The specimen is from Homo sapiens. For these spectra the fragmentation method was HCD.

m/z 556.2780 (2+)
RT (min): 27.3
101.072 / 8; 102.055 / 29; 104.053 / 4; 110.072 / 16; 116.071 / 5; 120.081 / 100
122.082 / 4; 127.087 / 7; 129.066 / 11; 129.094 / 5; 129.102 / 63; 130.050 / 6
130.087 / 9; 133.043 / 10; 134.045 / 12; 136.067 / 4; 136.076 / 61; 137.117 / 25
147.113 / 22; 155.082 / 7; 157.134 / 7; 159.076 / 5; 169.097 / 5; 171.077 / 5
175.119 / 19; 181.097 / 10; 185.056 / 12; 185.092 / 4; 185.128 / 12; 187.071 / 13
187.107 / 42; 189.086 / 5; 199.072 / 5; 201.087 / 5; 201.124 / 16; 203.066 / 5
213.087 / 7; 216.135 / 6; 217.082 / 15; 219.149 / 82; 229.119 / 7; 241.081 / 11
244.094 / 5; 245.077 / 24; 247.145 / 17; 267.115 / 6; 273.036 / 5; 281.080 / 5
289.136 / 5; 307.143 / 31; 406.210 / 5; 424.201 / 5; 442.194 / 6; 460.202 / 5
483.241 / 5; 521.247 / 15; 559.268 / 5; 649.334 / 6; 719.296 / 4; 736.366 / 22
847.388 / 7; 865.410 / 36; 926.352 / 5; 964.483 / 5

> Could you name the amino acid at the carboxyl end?
Lysine, written K.

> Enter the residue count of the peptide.
Residues: 9.

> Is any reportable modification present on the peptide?
Yes, it carries carbamidomethylation on C8.

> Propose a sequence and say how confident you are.
FVESKDVC[Carbamidomethyl]K
Reliability: 99%
Other contenders: none

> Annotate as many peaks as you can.
120.081 [imm F] | 219.149 [a2] | 129.102 [y1-H2O] | 865.410 [y7] | 307.143 [y2] | 102.055 [imm E] | 736.366 [y6] | 147.113 [y1] | 247.145 [b2] | 133.043 [imm C(cam)] | 130.087 [y1-NH3] | 847.388 [y7-H2O] | 649.334 [y5] | 406.210 [y3] | 460.202 [int(ESKD)] | 964.483 [y8] | 424.201 [y7-H2O^2+]

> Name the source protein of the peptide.
Albumin (ALB, P02768), residues 333 to 341.

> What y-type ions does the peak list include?
y1, y2, y3, y5, y6, y7 and y8.

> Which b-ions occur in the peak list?
b2.

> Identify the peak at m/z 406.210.
m/z: 406.210 | Ion: y3 | Description: the last 3 residues (VCK), charge 1+